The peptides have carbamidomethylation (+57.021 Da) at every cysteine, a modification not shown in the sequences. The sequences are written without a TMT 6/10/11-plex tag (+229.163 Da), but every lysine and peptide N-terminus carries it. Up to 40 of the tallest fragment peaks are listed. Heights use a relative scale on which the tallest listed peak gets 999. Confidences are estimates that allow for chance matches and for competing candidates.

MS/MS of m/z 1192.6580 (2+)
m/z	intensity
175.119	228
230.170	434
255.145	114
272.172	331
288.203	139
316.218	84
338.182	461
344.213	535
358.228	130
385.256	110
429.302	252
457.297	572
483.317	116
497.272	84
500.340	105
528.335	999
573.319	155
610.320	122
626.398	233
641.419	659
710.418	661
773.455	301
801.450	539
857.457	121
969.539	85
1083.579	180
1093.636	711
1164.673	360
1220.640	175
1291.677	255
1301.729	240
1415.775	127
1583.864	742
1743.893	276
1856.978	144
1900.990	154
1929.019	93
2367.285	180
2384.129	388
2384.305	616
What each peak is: 175.119 [y1 +R]; 272.172 [y2 +P]; 385.256 [y3 +I]; 626.398 [y6 +AAV]; 1093.636 [y10]; 1164.673 [y11 +A]; 1301.729 [y12 +H]; 1415.775 [y13 +N]; 1583.864 [y15 +PA]; 1743.893 [y16 +C]; 1856.978 [y17 +L]; 344.213 [b1 +N]; 457.297 [b2 +L]; 528.335 [b3 +A]; 641.419 [b4 +L]; 801.450 [b5 +C]; 969.539 [b7 +PA]; 1083.579 [b8 +N]; 1220.640 [b9 +H]; 1291.677 [b10 +A]; 1900.990 [b16]; 255.145 [y2-NH3]; 316.218 [a1]; 429.302 [a2]; 500.340 [a3]; 773.455 [a5]; 2384.305 [precursor]; 610.320 [internal-PLQEAA]; 230.170 [cleaved tag]
Interpretation: NLALCPANHAPLQEAAVIPR [0.99]
Mods: only the fixed ones
Monoisotopic mass: 2383.2997 Da
Explained intensity: 79%
From protein: Junction plakoglobin (JUP, P14923)
Position in protein: 507-526
Taxon: Homo sapiens
Precursor neutral mass: 2383.301 Da

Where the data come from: The specimen is from Homo sapiens. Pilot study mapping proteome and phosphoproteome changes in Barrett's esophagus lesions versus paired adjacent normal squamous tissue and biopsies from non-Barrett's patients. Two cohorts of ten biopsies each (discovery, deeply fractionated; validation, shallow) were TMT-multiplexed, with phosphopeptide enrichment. Proteins were cut into peptides with trypsin. Instrument | Q Exactive HF-X. Charge deconvolution was applied to those fragments whose charge was readable.